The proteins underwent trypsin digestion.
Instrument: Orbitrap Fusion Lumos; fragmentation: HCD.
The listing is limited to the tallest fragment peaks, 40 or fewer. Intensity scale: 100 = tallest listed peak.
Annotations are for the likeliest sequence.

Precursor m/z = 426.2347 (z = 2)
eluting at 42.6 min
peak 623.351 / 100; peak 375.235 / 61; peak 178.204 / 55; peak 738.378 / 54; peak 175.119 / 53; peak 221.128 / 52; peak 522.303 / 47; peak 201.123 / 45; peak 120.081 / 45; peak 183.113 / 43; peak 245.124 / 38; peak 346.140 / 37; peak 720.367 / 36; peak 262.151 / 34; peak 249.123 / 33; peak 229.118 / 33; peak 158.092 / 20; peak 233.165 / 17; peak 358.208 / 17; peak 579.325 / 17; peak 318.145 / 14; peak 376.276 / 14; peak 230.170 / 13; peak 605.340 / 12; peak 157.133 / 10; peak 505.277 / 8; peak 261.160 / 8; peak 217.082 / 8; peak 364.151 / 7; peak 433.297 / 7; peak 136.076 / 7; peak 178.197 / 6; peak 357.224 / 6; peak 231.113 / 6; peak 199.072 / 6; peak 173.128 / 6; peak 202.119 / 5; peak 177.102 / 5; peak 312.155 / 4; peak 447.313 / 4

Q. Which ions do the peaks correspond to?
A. 120.081 is F immonium; 158.092 is y1-NH3; 175.119 is y1; 199.072 is int(DT-H2O); 201.123 is a2; 217.082 is int(DT); 221.128 is int(TF-CO); 229.118 is b2; 231.113 is int(TF-H2O); 233.165 is int(FL-CO); 245.124 is y2-NH3; 249.123 is int(TF); 261.160 is int(FL); 262.151 is y2; 312.155 is b3-H2O; 346.140 is int(DTF-H2O); 357.224 is y3-H2O; 358.208 is y3-NH3; 364.151 is int(DTF); 375.235 is y3; 505.277 is y4-NH3; 522.303 is y4; 605.340 is y5-H2O; 623.351 is y5; 720.367 is y6-H2O; 738.378 is y6

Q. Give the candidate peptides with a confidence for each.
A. LDTFLSR - near certain

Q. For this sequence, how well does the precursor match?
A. That is an error of 0.0 ppm, since the calculated m/z is 426.2347.

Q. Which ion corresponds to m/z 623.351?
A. Peak at m/z 623.351, assigned y5: the last 5 residues (TFLSR), charge 1+.

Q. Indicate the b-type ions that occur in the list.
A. b2.

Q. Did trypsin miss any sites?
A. No, none.